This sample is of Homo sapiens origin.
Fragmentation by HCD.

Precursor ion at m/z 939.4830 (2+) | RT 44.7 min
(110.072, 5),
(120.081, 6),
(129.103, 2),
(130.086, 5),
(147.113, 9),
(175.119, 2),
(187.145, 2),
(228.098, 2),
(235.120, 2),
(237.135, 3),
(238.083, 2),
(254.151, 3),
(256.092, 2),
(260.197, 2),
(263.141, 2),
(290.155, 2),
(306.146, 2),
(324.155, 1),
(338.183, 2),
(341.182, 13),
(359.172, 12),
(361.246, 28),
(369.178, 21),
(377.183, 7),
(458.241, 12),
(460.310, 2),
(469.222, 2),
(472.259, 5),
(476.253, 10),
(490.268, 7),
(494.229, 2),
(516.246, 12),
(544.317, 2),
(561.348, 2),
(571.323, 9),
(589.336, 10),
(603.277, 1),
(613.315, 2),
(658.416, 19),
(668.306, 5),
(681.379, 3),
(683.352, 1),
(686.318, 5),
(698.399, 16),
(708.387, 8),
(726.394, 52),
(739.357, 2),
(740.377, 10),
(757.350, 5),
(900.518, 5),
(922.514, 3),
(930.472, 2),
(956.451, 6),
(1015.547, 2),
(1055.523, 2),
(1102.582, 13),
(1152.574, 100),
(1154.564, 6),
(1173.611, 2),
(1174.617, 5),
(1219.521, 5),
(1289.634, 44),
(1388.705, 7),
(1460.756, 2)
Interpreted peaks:
1152.57	y10+
726.39	b7+
1289.63	y11+
698.40	a7+
589.34	b6+
740.38	y6+
571.32	b6-H2O+
708.39	b7-H2O+
490.27	b5+
1388.71	y12+
377.18	internal SAFA
120.08	F immonium
956.45	y8+
472.26	b5-H2O+
110.07	H immonium
254.15	b3-H2O+
922.51	b9+
237.14	internal VH
175.12	y1+
306.15	internal SAF
1055.52	y9+
469.22	y3+
930.47	precursor-H2O++
338.18	y2+
235.12	internal HP
683.35	y5+
Suggested sequence: LSAFAVHPVSEGTLMYR
ID confidence: 99%
Cleavages seen: 10 of 16; Source protein: Chondroitin sulfate glucuronyltransferase (CHPF2, Q9P2E5); Protein positions: 300-316; Neutral mass: 1876.951 Da